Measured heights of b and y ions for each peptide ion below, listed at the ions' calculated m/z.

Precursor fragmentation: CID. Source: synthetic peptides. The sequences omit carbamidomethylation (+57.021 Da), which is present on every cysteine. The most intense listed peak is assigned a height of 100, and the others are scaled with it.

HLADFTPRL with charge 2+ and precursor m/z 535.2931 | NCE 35
251.150/54 = b_2+
322.187/4 = b_3+
385.256/5 = y_3+
437.214/17 = b_4+
469.746/11 = b_8++
486.303/6 = y_4+
584.283/2 = b_5+
633.372/30 = y_5+
685.330/3 = b_6+
748.399/17 = y_6+
819.436/100 = y_7+
932.520/16 = y_8+

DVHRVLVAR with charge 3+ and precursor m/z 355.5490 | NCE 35
175.119/5 = y_1+
176.584/1 = b_3++
215.103/5 = b_2+
246.156/4 = y_2+
254.635/5 = b_4++
304.169/12 = b_5++
345.224/21 = y_3+
360.711/2 = b_6++
410.245/3 = b_7++
425.772/100 = y_7++
445.764/4 = b_8++
458.309/12 = y_4+
475.306/1 = y_8++
508.263/3 = b_4+
557.377/3 = y_5+
607.331/3 = b_5+

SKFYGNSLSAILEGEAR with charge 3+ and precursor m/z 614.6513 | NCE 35
175.119/1 = y_1+
216.614/1 = y_4++
246.156/13 = y_2+
337.677/6 = y_6++
363.203/1 = b_3+
375.199/17 = y_3+
392.685/2 = b_7++
394.219/8 = y_7++
429.738/6 = y_8++
432.220/100 = y_4+
449.227/3 = b_8++
473.254/5 = y_9++
492.743/8 = b_9++
526.266/9 = b_4+
528.261/23 = b_10++
529.796/12 = y_10++
561.263/67 = y_5+
573.312/5 = y_11++
583.287/10 = b_5+
584.803/75 = b_11++
630.333/3 = y_12++
641.346/50 = b_12++
658.844/3 = y_13++
674.347/56 = y_6+
697.330/18 = b_6+
705.867/69 = b_13++
734.378/28 = b_14++
740.376/8 = y_14++
784.362/12 = b_7+
787.431/25 = y_7+
798.899/25 = b_15++
813.910/7 = y_15++
834.417/20 = b_16++
858.468/6 = y_8+
877.957/4 = y_16++
897.446/6 = b_8+
945.500/3 = y_9+
984.479/5 = b_9+
1055.516/9 = b_10+
1168.600/5 = b_11+

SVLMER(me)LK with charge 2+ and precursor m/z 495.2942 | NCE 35
147.113/1 = y_1+
187.108/14 = b_2+
260.197/2 = y_2+
300.192/13 = b_3+
345.702/4 = y_5++
402.244/100 = y_6++
430.314/14 = y_3+
431.232/4 = b_4+
451.778/5 = y_7++
559.356/23 = y_4+
560.275/5 = b_5+
690.397/46 = y_5+
730.392/5 = b_6+
803.481/51 = y_6+
843.476/10 = b_7+

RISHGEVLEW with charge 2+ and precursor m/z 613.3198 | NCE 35
205.097/3 = y_1+
270.192/3 = b_2+
334.140/3 = y_2+
340.677/4 = b_6++
357.224/1 = b_3+
390.212/20 = b_7++
447.224/19 = y_3+
494.283/6 = b_4+
511.275/100 = b_9++
546.292/2 = y_4+
551.305/2 = b_5+
680.347/8 = b_6+
732.356/1 = y_6+
779.416/14 = b_7+
869.415/1 = y_7+
892.500/22 = b_8+
1021.543/11 = b_9+

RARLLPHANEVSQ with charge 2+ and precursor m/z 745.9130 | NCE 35
228.146/1 = b_2+
234.108/1 = y_2+
333.177/1 = y_3+
384.247/4 = b_3+
422.767/8 = b_7++
458.285/6 = b_8++
497.331/4 = b_4+
515.307/20 = b_9++
576.262/4 = y_5+
579.828/100 = b_10++
610.415/12 = b_5+
629.362/20 = b_11++
632.344/1 = y_11++
647.299/5 = y_6+
672.878/43 = b_12++
707.468/5 = b_6+
784.358/5 = y_7+
844.526/3 = b_7+
881.411/32 = y_8+
915.564/2 = b_8+
994.495/6 = y_9+
1107.579/5 = y_10+
1263.680/4 = y_11+
1334.718/4 = y_12+

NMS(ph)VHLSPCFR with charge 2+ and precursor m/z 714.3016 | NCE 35
246.091/2 = b_2+
322.187/2 = y_2+
413.089/2 = b_3+
458.727/7 = y_7++
482.218/1 = y_3+
508.261/31 = y_8++
579.271/31 = y_4+
591.760/20 = y_9++
649.216/9 = b_5+
657.280/100 = y_10++
762.300/12 = b_6+
779.387/16 = y_6+
849.332/8 = b_7+
916.446/26 = y_7+
1015.514/16 = y_8+
1182.513/1 = y_9+
1253.484/1 = b_10+

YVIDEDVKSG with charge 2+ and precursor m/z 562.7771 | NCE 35
163.071/2 = y_2+
263.139/43 = b_2+
291.166/10 = y_3+
376.223/7 = b_3+
390.235/7 = y_4+
431.711/12 = y_8++
481.745/7 = b_8++
491.250/8 = b_4+
505.262/10 = y_5+
525.261/8 = b_9++
620.293/4 = b_5+
634.304/9 = y_6+
735.320/6 = b_6+
749.331/34 = y_7+
834.388/19 = b_7+
862.415/100 = y_8+
961.484/3 = y_9+
962.483/16 = b_8+

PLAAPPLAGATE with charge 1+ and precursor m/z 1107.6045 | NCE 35
450.271/2 = b_5+
658.341/3 = y_7+
660.408/6 = b_7+
731.445/20 = b_8+
755.393/100 = y_8+
788.466/5 = b_9+
826.430/11 = y_9+
859.504/15 = b_10+
897.468/4 = y_10+
960.551/17 = b_11+

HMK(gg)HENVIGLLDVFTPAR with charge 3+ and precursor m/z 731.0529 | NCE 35
246.156/1 = y_2+
269.107/2 = b_2+
296.166/1 = y_5++
343.209/21 = y_3+
345.700/2 = y_6++
389.177/6 = b_5++
403.214/1 = y_7++
444.257/45 = y_4+
446.198/6 = b_6++
459.756/2 = y_8++
495.732/32 = b_7++
511.245/3 = b_3+
516.298/4 = y_9++
544.809/7 = y_10++
552.274/65 = b_8++
580.785/29 = b_9++
591.325/57 = y_5+
601.351/8 = y_11++
637.327/100 = b_10++
648.303/3 = b_4+
650.885/10 = y_12++
690.393/30 = y_6+
693.869/75 = b_11++
707.906/9 = y_13++
751.383/28 = b_12++
772.428/1 = y_14++
777.346/6 = b_5+
800.917/90 = b_13++
805.420/62 = y_7+
840.957/3 = y_15++
874.451/47 = b_14++
891.389/3 = b_6+
918.504/35 = y_8+
924.975/62 = b_15++
962.026/3 = y_16++
973.501/9 = b_16++
990.457/13 = b_7+
1009.020/5 = b_17++
1027.546/2 = y_17++
1031.588/11 = y_9+
1088.610/27 = y_10+
1103.542/3 = b_8+
1160.563/1 = b_9+
1201.694/8 = y_11+
1273.647/1 = b_10+
1300.762/2 = y_12+
1414.805/1 = y_13+

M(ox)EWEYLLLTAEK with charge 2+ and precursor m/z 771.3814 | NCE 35
276.155/5 = y_2+
277.085/19 = b_2+
347.193/20 = y_3+
448.240/74 = y_4+
463.165/52 = b_3+
561.324/84 = y_5+
592.207/42 = b_4+
674.408/73 = y_6+
697.864/6 = y_11++
755.271/17 = b_5+
787.492/59 = y_7+
868.355/31 = b_6+
950.556/100 = y_8+
981.439/51 = b_7+
1079.598/97 = y_9+
1094.523/55 = b_8+
1195.570/22 = b_9+
1265.678/94 = y_10+
1266.608/52 = b_10+
1394.720/5 = y_11+
1395.650/7 = b_11+